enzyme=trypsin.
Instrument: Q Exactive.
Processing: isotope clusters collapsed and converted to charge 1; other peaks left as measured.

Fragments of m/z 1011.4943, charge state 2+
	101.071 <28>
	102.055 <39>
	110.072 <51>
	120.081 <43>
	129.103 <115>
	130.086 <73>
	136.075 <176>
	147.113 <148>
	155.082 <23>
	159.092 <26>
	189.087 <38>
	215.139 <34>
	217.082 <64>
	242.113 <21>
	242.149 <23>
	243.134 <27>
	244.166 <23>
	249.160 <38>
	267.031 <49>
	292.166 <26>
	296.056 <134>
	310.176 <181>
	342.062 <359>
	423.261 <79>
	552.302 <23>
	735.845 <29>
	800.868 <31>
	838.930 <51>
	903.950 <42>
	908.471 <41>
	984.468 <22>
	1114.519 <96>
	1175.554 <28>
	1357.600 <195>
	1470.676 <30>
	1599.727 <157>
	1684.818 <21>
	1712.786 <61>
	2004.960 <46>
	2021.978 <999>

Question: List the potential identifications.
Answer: SEEPWRITDNELELYK (confident, 99%)

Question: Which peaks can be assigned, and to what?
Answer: {"147.113": "y1", "310.176": "y2", "423.261": "y3", "552.302": "y4", "908.471": "y7", "838.930": "y13^2", "217.082": "b2", "1114.519": "b9", "1357.600": "b11", "1470.676": "b12", "735.845": "b12^2", "1599.727": "b13", "129.103": "y1-H2O", "130.086": "y1-NH3", "292.166": "y2-H2O", "189.087": "a2", "2021.978": "prec", "102.055": "imm. E", "136.075": "imm. Y", "159.092": "imm. W"}

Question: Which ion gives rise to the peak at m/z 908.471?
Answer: What appears at m/z 908.471 is y7, namely the last 7 residues (NELELYK), charge 1+.

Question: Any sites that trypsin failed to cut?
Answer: No cut occurred after R6, so the count is 1.